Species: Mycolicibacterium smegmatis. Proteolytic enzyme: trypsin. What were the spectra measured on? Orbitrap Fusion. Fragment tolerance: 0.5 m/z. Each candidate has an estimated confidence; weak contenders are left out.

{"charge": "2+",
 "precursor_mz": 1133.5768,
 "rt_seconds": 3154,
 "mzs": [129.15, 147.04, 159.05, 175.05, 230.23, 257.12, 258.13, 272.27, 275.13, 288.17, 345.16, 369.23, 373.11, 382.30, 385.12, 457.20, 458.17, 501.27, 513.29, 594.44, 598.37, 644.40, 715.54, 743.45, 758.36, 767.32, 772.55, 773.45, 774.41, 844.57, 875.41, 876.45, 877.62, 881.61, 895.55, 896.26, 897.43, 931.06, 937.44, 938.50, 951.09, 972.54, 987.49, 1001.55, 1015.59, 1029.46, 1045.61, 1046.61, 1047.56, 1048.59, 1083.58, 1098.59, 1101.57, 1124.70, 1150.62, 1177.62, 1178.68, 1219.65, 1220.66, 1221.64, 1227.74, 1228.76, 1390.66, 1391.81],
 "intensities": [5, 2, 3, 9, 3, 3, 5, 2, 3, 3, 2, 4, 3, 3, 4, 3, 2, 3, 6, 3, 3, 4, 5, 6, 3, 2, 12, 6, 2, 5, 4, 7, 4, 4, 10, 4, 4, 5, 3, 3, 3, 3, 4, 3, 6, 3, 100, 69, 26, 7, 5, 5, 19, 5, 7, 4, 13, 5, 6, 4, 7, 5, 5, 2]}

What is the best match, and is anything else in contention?
RVIFQVTGNYPDGDKVTTQQ, secure, 99%

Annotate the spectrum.
mz,ion
147.04,y1
257.12,y2-H2O
258.13,y2-NH3
275.13,y2
369.23,b3
644.40,b5
715.54,a6
743.45,b6
844.57,b7
876.45,y8
877.62,y8+i
895.55,b16^2
1015.59,b9
1124.70,prec-H2O^2
1150.62,a10
1178.68,b10
1390.66,b12
1391.81,b12+i